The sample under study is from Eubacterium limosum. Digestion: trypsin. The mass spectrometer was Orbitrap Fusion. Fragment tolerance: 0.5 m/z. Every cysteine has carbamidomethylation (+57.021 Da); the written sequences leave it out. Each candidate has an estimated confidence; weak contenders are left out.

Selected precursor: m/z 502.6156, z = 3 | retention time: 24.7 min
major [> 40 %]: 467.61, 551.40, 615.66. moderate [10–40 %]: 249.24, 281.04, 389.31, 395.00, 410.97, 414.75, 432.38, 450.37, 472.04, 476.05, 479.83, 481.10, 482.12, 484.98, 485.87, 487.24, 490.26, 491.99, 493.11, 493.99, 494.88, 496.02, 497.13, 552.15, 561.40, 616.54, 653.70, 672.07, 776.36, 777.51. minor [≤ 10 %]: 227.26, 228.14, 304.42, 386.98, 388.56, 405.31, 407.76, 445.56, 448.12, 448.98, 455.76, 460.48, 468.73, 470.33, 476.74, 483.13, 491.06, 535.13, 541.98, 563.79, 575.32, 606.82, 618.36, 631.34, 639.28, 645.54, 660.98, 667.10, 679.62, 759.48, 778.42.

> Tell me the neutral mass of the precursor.
Subtract 1.00728 from the m/z and multiply the result by 3: 1504.825 Da.

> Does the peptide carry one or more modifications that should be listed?
None to report.

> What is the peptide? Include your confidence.
#1 YLKLAENIEKER | 0.99

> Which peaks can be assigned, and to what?
a2: 249.24
y6++: 395.00
b3: 405.31
y3: 432.38
y8++: 494.88
y9++: 551.40
y4 or a5: 561.40
y10++: 615.66
y11++: 672.07

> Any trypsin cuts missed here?
2: after K3 and K10.